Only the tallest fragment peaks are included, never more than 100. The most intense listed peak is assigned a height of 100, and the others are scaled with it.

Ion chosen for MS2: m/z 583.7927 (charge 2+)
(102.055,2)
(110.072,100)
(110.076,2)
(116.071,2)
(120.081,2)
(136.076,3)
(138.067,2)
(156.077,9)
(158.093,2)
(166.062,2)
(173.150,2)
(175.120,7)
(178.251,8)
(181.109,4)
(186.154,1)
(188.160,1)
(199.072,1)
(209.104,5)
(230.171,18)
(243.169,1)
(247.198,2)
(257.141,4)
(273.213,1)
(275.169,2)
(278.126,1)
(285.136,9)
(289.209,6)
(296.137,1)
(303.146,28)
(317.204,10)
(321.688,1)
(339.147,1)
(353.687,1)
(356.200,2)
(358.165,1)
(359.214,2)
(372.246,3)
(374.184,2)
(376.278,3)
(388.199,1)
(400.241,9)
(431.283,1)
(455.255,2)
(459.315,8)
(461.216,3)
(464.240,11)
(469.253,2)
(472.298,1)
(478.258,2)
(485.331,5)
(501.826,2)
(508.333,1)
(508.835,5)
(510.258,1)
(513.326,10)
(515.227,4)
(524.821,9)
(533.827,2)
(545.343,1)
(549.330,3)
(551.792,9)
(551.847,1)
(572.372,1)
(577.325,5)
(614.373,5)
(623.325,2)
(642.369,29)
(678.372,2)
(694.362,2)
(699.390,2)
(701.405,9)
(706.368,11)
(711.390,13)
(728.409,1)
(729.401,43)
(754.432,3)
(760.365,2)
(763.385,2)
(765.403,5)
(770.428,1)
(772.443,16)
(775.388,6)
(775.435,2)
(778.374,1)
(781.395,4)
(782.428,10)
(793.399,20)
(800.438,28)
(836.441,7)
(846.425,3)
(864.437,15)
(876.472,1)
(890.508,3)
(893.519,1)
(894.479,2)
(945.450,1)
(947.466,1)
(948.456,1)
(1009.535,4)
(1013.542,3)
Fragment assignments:
303.146 → y2 +HF
374.184 → y3 +A
461.216 → y4 +S
317.204 → b1 +[TMT6plex]-S
464.240 → b2 +M[Oxidation]
577.325 → b3 +I
706.368 → b4 +E
793.399 → b5 +S
864.437 → b6 +A
285.136 → y2-18
400.241 → b2-64
513.326 → b3-64
642.369 → b4-64
729.401 → b5-64
775.388 → b5-18
800.438 → b6-64
846.425 → b6-18
289.209 → a1
549.330 → a3
678.372 → a4
765.403 → a5
836.441 → a6
551.792 → precursor-64^2
278.126 → SAH-18 internal
296.137 → SAH internal
102.055 → E immonium
110.072 → H immonium
120.081 → F immonium
230.171 → intact tag
Shortlist:
1) [TMT6plex]-SM[Oxidation]IESAHF, 0.99
Modified residues: a TMT 6/10/11-plex tag on the N-terminus and oxidation on M2
Share of listed intensity explained: 64%
Measured neutral mass: 1165.571 Da
Residues whose order the peaks leave open: H7-F8

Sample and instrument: The sample under study is from Desulfitobacterium hafniense DCB-2. Sample conditions: strain: DCB-2; material: cells; extract: OFF-Gel peptide fraction; fraction: 05. Proteins were digested with trypsin. Instrument = Orbitrap Fusion Lumos; fragmentation = HCD.